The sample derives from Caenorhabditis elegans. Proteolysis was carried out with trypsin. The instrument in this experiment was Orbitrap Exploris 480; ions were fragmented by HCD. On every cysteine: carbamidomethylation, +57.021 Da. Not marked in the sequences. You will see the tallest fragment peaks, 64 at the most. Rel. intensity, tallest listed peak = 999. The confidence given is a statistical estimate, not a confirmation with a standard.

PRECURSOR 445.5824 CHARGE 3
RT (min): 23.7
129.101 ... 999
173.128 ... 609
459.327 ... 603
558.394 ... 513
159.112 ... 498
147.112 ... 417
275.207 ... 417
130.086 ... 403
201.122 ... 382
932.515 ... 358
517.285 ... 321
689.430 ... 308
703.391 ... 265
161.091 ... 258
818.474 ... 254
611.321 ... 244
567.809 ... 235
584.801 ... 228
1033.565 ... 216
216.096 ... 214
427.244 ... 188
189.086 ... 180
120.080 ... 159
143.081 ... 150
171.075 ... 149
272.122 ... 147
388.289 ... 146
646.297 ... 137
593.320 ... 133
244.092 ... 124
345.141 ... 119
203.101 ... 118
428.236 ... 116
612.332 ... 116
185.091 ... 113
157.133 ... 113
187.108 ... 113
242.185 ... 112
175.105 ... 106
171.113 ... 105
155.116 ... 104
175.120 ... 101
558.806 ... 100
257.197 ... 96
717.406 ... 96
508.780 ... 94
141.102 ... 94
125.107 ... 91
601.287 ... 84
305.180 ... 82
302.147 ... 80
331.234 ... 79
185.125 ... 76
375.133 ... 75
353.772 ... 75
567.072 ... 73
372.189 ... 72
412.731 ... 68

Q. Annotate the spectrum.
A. y1-H2O at 129.101; y1-NH3 at 130.086; y1 at 147.112; int AI-CO at 157.133; int ST-CO at 161.091; int ST-H2O at 171.075; int VA at 171.113; a2 at 173.128; int TT-CO at 175.105; int TT-H2O at 185.091; int AI at 185.125; int ST at 189.086; b2 at 201.122; int TT at 203.101; int TN at 216.096; int IK at 242.185; int NE at 244.092; y2-H2O at 257.197; y2 at 275.207; int NEM at 375.133; y3 at 388.289; y4 at 459.327; y9++ at 517.285; y5 at 558.394; y10-H2O++ at 558.806; y10++ at 567.809; y11++ at 611.321; b6 at 646.297; y6 at 689.430; y7 at 818.474; y8 at 932.515; y9 at 1033.565

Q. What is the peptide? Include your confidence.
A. LSTTNEMVAIKK (99%)

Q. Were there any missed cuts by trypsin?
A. The peptide has 1, after K11.